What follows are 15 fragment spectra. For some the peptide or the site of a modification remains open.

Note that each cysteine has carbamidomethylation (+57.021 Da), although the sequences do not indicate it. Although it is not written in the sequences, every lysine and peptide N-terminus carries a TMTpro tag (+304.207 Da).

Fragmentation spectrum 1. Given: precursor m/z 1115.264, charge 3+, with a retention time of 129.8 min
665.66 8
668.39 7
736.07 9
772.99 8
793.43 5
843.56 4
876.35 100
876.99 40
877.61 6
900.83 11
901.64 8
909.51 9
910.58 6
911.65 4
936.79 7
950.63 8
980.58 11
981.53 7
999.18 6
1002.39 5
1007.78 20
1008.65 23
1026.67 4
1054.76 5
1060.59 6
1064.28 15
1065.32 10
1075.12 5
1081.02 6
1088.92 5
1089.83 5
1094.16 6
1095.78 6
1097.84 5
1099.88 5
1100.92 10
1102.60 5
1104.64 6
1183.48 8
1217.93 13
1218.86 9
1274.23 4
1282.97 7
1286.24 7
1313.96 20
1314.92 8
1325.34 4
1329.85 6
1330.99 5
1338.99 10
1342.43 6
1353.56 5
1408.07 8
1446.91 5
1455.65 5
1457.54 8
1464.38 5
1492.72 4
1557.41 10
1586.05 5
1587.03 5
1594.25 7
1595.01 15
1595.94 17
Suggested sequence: LQVEHTVTEEITDVDLVHAQIHVAEGR at M+1
How sure: 35%
Alternatives: LQ[Deamidated]VEHTVTEEITDVDLVHAQIHVAEGR, probability 15%; another sequence or form, probability 50%
Measured neutral mass: 3342.770 Da (M+1 peak)
Matched peaks, taking the likeliest candidate: 665.66 -> y(12)++ | 668.39 -> y(6) | 736.07 -> b(10)++ | 900.83 -> b(13)++ | 909.51 -> y(8) | 910.58 -> y(8) 13C | 980.58 -> y(9) | 981.53 -> y(9) 13C | 1007.78 -> b(15)++ | 1064.28 -> b(16)++ | 1217.93 -> b(19)++

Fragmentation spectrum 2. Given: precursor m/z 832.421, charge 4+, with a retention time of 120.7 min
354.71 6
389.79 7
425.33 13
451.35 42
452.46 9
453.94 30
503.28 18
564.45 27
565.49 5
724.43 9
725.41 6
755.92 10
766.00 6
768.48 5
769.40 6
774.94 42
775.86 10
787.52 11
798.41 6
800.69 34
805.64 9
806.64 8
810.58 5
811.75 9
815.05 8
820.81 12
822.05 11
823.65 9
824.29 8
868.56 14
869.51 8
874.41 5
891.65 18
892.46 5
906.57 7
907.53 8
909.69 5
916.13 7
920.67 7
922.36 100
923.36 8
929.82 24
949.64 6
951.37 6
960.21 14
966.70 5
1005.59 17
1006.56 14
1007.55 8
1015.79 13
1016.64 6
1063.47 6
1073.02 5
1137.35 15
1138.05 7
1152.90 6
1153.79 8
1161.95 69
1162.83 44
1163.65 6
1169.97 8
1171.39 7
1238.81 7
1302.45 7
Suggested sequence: no confident match
Measured neutral mass: 3325.655 Da

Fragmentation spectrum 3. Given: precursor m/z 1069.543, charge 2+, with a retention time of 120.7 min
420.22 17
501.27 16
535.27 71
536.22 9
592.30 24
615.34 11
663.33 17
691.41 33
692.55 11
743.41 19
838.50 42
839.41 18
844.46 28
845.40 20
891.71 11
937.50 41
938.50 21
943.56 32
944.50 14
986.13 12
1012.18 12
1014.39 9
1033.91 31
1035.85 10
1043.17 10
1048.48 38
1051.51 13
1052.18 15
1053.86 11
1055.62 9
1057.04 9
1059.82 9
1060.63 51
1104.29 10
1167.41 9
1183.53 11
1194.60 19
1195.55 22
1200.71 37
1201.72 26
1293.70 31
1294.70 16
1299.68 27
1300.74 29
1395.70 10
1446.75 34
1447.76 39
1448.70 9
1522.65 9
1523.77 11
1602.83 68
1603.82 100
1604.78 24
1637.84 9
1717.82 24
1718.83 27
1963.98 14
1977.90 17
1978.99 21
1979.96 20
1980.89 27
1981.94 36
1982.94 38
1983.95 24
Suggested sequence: DDGVFVQ[Deamidated]EVTQNSPAAR
How sure: 75%
Alternatives: another sequence or form, probability 25%
Measured neutral mass: 2137.071 Da
Matched peaks: 420.22 -> b(1) | 501.27 -> y(5) | 535.27 -> b(2) | 536.22 -> b(2) 13C | 592.30 -> b(3) | 615.34 -> y(6) | 663.33 -> a(4) | 691.41 -> b(4) | 692.55 -> b(4) 13C | 743.41 -> y(7) | 838.50 -> b(5) | 839.41 -> b(5) 13C | 844.46 -> y(8) | 937.50 -> b(6) | 938.50 -> b(6) 13C | 943.56 -> y(9) | 944.50 -> y(9) 13C | 1048.48 -> b(7)-H2O | 1055.62 -> y(10)-NH3 | 1060.63 -> precursor-H2O++ | 1183.53 -> y(11)-H2O | 1195.55 -> b(8) | 1294.70 -> b(9) | 1300.74 -> y(12) | 1395.70 -> b(10) | 1447.76 -> y(13) | 1448.70 -> y(13) 13C | 1523.77 -> b(11) | 1603.82 -> y(15) | 1604.78 -> y(15) 13C | 1637.84 -> b(12) | 1718.83 -> y(16) | 1963.98 -> b(16)

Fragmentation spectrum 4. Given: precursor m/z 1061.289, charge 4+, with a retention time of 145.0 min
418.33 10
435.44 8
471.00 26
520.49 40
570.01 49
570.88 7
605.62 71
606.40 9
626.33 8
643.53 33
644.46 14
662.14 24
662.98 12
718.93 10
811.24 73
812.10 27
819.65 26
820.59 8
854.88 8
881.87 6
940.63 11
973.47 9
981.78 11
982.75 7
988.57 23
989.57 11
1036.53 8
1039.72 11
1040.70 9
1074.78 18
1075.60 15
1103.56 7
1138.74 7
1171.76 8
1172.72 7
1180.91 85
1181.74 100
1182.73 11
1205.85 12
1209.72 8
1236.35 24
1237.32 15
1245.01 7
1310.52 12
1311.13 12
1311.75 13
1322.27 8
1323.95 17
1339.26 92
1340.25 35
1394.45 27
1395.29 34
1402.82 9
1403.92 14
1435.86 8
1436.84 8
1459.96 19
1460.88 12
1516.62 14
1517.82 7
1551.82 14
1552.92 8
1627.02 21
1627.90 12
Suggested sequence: LPQPEAVVALLQGMQPDGEGPVAPGGW[Trp->Kynurenin]HNGPHAPWAPR
How sure: 75%
Alternatives: another sequence or form, probability 25%
Measured neutral mass: 4241.127 Da
Matched peaks: 418.33 -> b(1) | 435.44 -> b(5)++ | 471.00 -> b(6)++ | 520.49 -> b(7)++ | 570.01 -> b(8)++ | 605.62 -> b(9)++ | 626.33 -> y(5) | 643.53 -> b(3) | 644.46 -> b(3) 13C | 662.14 -> b(10)++ | 811.24 -> b(13)++ | 940.63 -> b(6) | 988.57 -> y(9) | 989.57 -> y(9) 13C | 1039.72 -> b(7) | 1040.70 -> b(7) 13C | 1138.74 -> b(8) | 1181.74 -> y(23)++ or a(9) | 1209.72 -> b(9) | 1311.75 -> y(25)++ | 1395.29 -> y(27)-H2O++ | 1435.86 -> b(11) | 1436.84 -> b(11) 13C

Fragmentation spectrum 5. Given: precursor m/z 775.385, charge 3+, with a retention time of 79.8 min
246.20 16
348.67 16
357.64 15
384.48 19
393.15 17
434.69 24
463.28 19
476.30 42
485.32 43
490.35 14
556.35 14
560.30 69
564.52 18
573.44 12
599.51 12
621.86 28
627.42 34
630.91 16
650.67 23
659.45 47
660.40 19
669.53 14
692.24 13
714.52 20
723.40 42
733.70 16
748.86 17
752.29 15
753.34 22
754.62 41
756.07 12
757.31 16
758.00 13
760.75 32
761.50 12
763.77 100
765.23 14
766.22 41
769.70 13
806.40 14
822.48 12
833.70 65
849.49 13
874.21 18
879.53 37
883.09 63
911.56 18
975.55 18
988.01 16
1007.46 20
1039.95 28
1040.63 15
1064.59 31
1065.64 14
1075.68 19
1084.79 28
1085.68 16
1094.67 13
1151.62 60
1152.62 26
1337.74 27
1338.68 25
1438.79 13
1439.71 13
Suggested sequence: no confident match
Measured neutral mass: 2323.133 Da

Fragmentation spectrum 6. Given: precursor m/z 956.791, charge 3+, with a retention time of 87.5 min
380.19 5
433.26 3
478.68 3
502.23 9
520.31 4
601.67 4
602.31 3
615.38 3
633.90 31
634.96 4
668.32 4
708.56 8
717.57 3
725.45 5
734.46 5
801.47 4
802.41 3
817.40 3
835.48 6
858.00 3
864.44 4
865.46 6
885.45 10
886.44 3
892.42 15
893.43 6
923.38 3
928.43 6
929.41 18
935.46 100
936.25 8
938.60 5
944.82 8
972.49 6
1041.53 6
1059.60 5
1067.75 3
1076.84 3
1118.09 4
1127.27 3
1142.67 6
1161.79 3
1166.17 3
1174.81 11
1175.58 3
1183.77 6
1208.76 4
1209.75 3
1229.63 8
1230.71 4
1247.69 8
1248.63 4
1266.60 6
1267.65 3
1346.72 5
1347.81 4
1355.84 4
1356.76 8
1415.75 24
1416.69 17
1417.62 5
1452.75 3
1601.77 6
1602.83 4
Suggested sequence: no reliable match
Measured neutral mass: 2867.351 Da

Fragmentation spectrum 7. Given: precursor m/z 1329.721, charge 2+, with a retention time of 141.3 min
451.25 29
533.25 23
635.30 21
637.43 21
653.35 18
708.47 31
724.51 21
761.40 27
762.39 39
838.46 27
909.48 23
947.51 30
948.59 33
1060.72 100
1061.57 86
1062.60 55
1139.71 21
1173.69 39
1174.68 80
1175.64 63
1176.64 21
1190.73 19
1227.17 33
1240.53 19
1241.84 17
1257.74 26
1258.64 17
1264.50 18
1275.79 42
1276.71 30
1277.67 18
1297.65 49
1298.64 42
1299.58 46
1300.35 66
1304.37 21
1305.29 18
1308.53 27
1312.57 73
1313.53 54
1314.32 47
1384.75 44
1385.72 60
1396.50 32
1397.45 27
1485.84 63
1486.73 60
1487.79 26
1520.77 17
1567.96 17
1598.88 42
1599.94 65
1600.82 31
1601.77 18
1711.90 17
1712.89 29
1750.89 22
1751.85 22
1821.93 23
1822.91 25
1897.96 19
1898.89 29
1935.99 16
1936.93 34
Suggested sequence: INTQWLLTSGTTEANAW[Oxidation]K
How sure: 70%
Alternatives: another sequence or form, probability 30%
Measured neutral mass: 2657.427 Da
Matched peaks: 451.25 -> y(1) | 635.30 -> y(2)-H2O | 653.35 -> y(2) | 724.51 -> y(3) | 761.40 -> b(4) | 838.46 -> y(4) | 909.48 -> y(5) | 947.51 -> b(5) | 1060.72 -> b(6) | 1139.71 -> y(7) | 1173.69 -> b(7) | 1240.53 -> y(8) | 1257.74 -> b(8)-NH3 | 1258.64 -> b(8)-NH3 13C | 1297.65 -> y(9) | 1298.64 -> y(9) 13C | 1384.75 -> y(10) | 1485.84 -> y(11) | 1486.73 -> y(11) 13C | 1598.88 -> y(12) | 1711.90 -> y(13) | 1897.96 -> y(14)

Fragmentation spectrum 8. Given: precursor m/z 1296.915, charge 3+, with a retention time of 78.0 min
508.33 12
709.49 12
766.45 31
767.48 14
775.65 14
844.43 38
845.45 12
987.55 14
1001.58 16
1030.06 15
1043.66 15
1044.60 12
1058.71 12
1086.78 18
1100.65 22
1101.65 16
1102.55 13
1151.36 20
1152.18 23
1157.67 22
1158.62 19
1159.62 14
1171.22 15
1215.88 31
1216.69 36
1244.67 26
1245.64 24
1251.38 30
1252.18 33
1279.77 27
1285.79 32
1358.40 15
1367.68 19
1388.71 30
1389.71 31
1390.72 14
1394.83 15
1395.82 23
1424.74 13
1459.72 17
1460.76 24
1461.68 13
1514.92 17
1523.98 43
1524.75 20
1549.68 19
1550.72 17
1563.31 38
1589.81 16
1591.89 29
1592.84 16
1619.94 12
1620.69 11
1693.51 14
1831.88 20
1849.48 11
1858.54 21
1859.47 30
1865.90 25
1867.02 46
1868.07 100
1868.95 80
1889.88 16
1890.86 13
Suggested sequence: no peptide assigned
Measured neutral mass: 3887.723 Da

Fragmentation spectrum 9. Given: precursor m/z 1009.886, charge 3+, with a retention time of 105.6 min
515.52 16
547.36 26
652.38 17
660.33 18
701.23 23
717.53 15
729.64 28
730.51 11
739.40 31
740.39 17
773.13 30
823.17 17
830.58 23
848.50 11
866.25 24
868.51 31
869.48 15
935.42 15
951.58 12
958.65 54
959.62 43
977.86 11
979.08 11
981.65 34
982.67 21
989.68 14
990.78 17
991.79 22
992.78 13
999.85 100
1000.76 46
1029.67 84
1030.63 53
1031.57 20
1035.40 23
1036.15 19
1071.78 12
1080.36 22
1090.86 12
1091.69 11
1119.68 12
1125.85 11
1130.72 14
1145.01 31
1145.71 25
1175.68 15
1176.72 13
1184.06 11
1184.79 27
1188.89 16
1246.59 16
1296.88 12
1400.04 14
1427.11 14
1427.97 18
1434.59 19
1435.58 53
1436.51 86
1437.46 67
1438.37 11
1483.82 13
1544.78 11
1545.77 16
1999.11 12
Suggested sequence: GGQIGLQAPGLSVSGPQ[Deamidated]GHLESGSGK
How sure: 75%
Alternatives: another sequence or form, probability 25%
Measured neutral mass: 3026.636 Da
Matched peaks: 515.52 -> b(8)++ | 547.36 -> b(3) | 652.38 -> y(4) | 660.33 -> b(4) | 717.53 -> b(5) | 739.40 -> y(5) | 740.39 -> y(5) 13C | 773.13 -> y(13)++ | 823.17 -> y(14)++ | 830.58 -> b(6) | 868.51 -> y(6) | 869.48 -> y(6) 13C | 951.58 -> y(17)++ | 958.65 -> b(7) | 981.65 -> y(7) | 982.67 -> y(7) 13C | 999.85 -> y(18)++ | 1029.67 -> b(8) | 1030.63 -> b(8) 13C | 1071.78 -> b(20)-H2O++ | 1090.86 -> y(20)-H2O++ | 1145.01 -> b(21)++ | 1175.68 -> y(9) | 1176.72 -> y(9) 13C | 1184.79 -> y(22)++ | 1188.89 -> b(22)++ | 1296.88 -> b(11) | 1545.77 -> y(13) | 1999.11 -> y(18)

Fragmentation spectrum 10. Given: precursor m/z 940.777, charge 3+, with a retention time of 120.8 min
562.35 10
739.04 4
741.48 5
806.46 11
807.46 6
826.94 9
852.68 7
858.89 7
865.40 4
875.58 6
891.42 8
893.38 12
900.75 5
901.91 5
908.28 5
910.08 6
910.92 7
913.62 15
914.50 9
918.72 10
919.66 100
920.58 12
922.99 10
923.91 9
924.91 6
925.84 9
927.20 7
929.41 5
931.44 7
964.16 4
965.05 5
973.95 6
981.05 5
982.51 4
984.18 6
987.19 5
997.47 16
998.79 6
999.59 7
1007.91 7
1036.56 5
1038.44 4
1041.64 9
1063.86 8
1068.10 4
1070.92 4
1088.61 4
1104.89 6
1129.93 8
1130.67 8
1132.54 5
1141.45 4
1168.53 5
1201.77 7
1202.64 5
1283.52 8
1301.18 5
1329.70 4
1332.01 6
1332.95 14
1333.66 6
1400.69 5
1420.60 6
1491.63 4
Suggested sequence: AM[Oxidation]TDTFTLQAHDQFSPFSSSS[Dehydrated]GR
How sure: 20%
Alternatives: AM[Oxidation]TDTFTLQAHDQFSPFS[Dehydrated]SSSGR, probability 20%; AM[Oxidation]TDTFTLQAHDQFSPFSS[Dehydrated]SSGR, probability 20%; AM[Oxidation]TDTFTLQAHDQFSPFSSS[Dehydrated]SGR, probability 20%; another sequence or form, probability 20%
Positional isomers that this scan does not fully resolve.
Measured neutral mass: 2819.309 Da
Matched peaks, taking the likeliest candidate: 562.35 -> y(6) | 806.46 -> y(8) | 807.46 -> y(8) 13C | 826.94 -> b(12)++ | 893.38 -> y(9) | 1041.64 -> y(19)++ | 1088.61 -> b(7) | 1168.53 -> y(11) | 1201.77 -> b(8) | 1202.64 -> b(8) 13C | 1283.52 -> y(12) | 1329.70 -> b(9) | 1400.69 -> b(10) | 1420.60 -> y(13) | 1491.63 -> y(14)

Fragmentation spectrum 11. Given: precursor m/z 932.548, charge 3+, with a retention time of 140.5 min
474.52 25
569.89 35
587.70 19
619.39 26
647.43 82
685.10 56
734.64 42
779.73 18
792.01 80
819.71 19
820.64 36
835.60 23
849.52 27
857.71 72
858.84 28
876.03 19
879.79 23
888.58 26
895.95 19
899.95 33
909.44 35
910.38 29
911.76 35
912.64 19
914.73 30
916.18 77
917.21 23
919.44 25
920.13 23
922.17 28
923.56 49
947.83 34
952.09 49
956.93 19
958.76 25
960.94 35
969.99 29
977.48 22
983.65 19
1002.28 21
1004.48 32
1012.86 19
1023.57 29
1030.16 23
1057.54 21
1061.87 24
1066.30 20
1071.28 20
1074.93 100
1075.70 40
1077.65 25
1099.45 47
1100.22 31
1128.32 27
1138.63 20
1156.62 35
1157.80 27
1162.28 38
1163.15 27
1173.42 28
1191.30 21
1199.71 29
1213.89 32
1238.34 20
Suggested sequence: LLHYLGHVMVN[Deamidated]GPTTPIPVK
How sure: 95%
Chemical formula: C118[13C]14H213N27[15N]4O32S
Theoretical neutral mass: 2794.6065 Da
Measured neutral mass: 2794.622 Da
Matched peaks: 569.89 -> b(7)++ | 619.39 -> b(8)++ | 647.43 -> y(3) | 685.10 -> b(9)++ | 734.64 -> b(10)++ | 792.01 -> b(11)++ | 820.64 -> b(12)++ | 857.71 -> y(5) | 858.84 -> y(5) 13C | 919.44 -> b(14)++ | 958.76 -> y(6) | 969.99 -> b(15)++ | 1066.30 -> b(17)-H2O++ | 1138.63 -> b(7) | 1156.62 -> y(8) | 1157.80 -> y(8) 13C | 1173.42 -> b(19)++ | 1213.89 -> y(9)

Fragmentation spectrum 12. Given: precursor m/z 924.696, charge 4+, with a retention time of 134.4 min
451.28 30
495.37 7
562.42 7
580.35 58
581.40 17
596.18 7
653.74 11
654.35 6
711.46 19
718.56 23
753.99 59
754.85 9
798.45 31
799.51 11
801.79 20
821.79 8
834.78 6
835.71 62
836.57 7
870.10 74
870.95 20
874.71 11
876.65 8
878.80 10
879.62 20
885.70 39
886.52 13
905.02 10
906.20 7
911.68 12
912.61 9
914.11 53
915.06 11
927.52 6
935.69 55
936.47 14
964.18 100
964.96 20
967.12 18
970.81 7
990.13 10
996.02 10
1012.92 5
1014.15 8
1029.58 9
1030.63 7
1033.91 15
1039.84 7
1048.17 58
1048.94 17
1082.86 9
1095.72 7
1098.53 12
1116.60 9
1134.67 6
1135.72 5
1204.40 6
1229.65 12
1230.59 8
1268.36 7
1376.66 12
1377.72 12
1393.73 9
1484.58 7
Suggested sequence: N[Deamidated]SMHVDMADEAYSIGPAPSQQSYLSMEK
How sure: 85%
Alternatives: another sequence or form, probability 15%
Chemical formula: C146[13C]14H249N35[15N]4O54S3
Theoretical neutral mass: 3694.7450 Da
Measured neutral mass: 3694.755 Da
Matched peaks: 451.28 -> y(1) | 495.37 -> b(6)++ | 562.42 -> y(2)-H2O | 580.35 -> y(2) | 581.40 -> y(2) 13C | 653.74 -> b(9)++ | 711.46 -> y(3) | 718.56 -> b(10)++ | 753.99 -> b(11)++ | 798.45 -> y(4) | 799.51 -> y(4) 13C | 835.71 -> b(12)++ | 878.80 -> b(13)++ | 885.70 -> y(13)++ | 905.02 -> y(14)-H2O++ | 911.68 -> y(5) | 912.61 -> y(5) 13C | 914.11 -> y(14)++ | 935.69 -> b(14)++ | 964.18 -> b(15)++ | 970.81 -> y(15)++ | 1012.92 -> b(16)++ | 1014.15 -> y(16)++ | 1048.17 -> b(17)++ | 1095.72 -> y(17)++ | 1268.36 -> b(21)++

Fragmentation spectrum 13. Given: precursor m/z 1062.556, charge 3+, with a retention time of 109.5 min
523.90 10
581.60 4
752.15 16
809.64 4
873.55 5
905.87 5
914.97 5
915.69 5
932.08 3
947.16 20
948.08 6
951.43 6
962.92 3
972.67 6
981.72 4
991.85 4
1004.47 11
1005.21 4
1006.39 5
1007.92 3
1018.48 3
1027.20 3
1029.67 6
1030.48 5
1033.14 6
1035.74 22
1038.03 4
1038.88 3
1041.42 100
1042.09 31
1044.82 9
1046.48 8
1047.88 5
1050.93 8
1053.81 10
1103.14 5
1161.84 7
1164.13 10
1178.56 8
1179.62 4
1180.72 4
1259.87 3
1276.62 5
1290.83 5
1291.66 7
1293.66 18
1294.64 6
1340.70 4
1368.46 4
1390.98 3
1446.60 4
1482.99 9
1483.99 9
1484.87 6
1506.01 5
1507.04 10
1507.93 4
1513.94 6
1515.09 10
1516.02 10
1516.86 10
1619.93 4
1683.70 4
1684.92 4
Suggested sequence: TSQNSELNN[Deamidated]M[Oxidation]QDLVEDYKK
How sure: 90%
Alternatives: TSQNSELN[Deamidated]NM[Oxidation]QDLVEDYKK, probability 5%
Positional isomers that this scan does not fully resolve.
Chemical formula: C117[13C]21H224N28[15N]6O48S
Theoretical neutral mass: 3184.6380 Da
Measured neutral mass: 3184.646 Da
Matched peaks, taking the likeliest candidate: 523.90 -> y(3)++ | 752.15 -> y(7)++ | 809.64 -> y(8)++ | 873.55 -> y(9)++ | 947.16 -> y(10)++ | 951.43 -> b(6) | 1029.67 -> y(3)-NH3 | 1161.84 -> y(4) | 1178.56 -> b(8) | 1179.62 -> b(8) 13C | 1276.62 -> b(9)-NH3 | 1290.83 -> y(5) | 1293.66 -> b(9) | 1294.64 -> b(9) 13C | 1368.46 -> b(18)++ | 1390.98 -> y(18)++ | 1683.70 -> b(12)

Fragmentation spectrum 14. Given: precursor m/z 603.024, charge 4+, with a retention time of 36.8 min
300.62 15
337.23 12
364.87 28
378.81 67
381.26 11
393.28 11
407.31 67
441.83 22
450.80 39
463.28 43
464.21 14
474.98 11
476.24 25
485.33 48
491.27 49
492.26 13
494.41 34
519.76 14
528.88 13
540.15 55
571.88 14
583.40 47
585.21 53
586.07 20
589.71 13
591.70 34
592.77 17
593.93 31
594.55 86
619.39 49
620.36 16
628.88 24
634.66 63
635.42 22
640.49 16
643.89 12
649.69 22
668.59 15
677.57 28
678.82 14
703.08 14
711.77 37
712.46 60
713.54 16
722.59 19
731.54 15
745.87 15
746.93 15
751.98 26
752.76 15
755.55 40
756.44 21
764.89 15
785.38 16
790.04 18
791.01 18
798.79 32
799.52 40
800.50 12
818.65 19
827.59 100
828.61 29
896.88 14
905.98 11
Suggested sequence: GEQHGSSS[Dehydrated]GSSSSYGQHGSGSR
How sure: 30%
Alternatives: GEQHGSS[Dehydrated]SGSSSSYGQHGSGSR, probability 20%; GEQHGSSSGSS[Dehydrated]SSYGQHGSGSR, probability 10%; GEQHGSSSGS[Dehydrated]SSSYGQHGSGSR, probability 10%; another sequence or form, probability 30%
Positional isomers that this scan does not fully resolve.
Measured neutral mass: 2408.067 Da
Matched peaks, taking the likeliest candidate: 364.87 -> y(7)++ | 378.81 -> b(4)++ | 407.31 -> b(5)++ | 450.80 -> b(6)++ | 463.28 -> y(5) | 464.21 -> y(5) 13C | 474.98 -> y(9)++ or y(15)+++ | 491.27 -> b(2) | 492.26 -> b(2) 13C | 494.41 -> b(7)++ | 528.88 -> b(8)++ | 619.39 -> b(3) | 620.36 -> b(3) 13C | 677.57 -> y(14)++ | 711.77 -> y(15)++ | 731.54 -> b(13)++ | 755.55 -> y(16)++ | 785.38 -> y(8) | 798.79 -> y(17)++ | 827.59 -> y(18)++

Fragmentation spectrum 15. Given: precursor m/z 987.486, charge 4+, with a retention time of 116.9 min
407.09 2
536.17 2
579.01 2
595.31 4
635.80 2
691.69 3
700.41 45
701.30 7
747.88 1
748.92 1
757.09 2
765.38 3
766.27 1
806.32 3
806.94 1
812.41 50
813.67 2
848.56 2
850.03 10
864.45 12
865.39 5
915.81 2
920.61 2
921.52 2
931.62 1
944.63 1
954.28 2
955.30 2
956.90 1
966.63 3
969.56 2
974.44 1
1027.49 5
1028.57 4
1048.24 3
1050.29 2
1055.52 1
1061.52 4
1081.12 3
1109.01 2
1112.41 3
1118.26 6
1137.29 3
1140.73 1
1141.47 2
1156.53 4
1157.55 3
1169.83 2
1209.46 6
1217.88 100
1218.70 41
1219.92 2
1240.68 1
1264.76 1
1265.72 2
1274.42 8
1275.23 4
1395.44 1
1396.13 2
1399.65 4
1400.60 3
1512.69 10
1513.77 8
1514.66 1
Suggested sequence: SGNSDVYENEIPGGQYTNLHFQAHSMGLGSK at M+1
How sure: 55%
Alternatives: SGNSDVYENEIPGGQ[Deamidated]YTNLHFQAHSMGLGSK, probability 15%; SGNSDVYENEIPGGQYTN[Deamidated]LHFQAHSMGLGSK, probability 5%; SGNSDVYENEIPGGQYTNLHFQ[Deamidated]AHSMGLGSK, probability 5%; another sequence or form, probability 20%
Measured neutral mass: 3945.915 Da (M+1 peak)
Matched peaks, taking the likeliest candidate: 595.31 -> y(3) | 635.80 -> b(9)++ | 700.41 -> b(10)++ | 812.41 -> y(20)+++ | 850.03 -> y(21)+++ | 864.45 -> b(6) | 865.39 -> b(6) 13C | 1027.49 -> b(7) | 1028.57 -> b(7) 13C | 1048.24 -> y(16)++ | 1156.53 -> b(8) | 1157.55 -> b(8) 13C | 1217.88 -> y(20)++ | 1274.42 -> y(21)++ | 1399.65 -> b(10) | 1400.60 -> b(10) 13C | 1512.69 -> b(11) | 1513.77 -> b(11) 13C

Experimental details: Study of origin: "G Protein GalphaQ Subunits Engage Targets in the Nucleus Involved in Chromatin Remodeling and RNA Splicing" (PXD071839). Organism of origin: Homo sapiens. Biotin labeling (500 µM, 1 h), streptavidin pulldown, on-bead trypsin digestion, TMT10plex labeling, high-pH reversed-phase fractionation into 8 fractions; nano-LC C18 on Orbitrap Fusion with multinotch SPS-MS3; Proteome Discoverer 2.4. Proteins were cut into peptides with trypsin. The fragmentation method was CID, and the measurements were made on Orbitrap Fusion. The fragment scans are low resolution (about ±0.5 m/z).